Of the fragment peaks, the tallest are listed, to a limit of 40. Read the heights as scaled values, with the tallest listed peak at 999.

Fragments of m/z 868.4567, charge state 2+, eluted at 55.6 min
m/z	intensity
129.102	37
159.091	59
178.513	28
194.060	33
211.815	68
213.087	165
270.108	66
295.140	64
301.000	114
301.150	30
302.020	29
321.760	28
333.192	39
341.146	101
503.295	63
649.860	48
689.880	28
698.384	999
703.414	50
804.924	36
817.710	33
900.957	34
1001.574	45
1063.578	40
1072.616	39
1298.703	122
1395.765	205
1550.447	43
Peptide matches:
1) AGPDPPEAANIK(+72.02)GIWK - possible, 40%
Annotated peaks: y1-H2O = 129.102 | immonium W = 159.091 | internal-PD = 213.087 | internal-GPD = 270.108 | y2 = 333.192 | b4 = 341.146 | y4 = 503.295 | y11 2+ = 649.860 | y12 2+ = 698.384 | y5 = 703.414 | y8 = 1001.574 | y9 = 1072.616 | y11 = 1298.703 | y12 = 1395.765

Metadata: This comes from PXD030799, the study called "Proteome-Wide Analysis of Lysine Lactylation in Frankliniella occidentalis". Sample species: Frankliniella sp. BIOUG14947-G11. Recorded for this sample: material: whole insect; extract: anti-lactyllysine immunoaffinity enrichment. The proteins had been digested by trypsin. Which instrument and fragmentation? Q Exactive HF and HCD.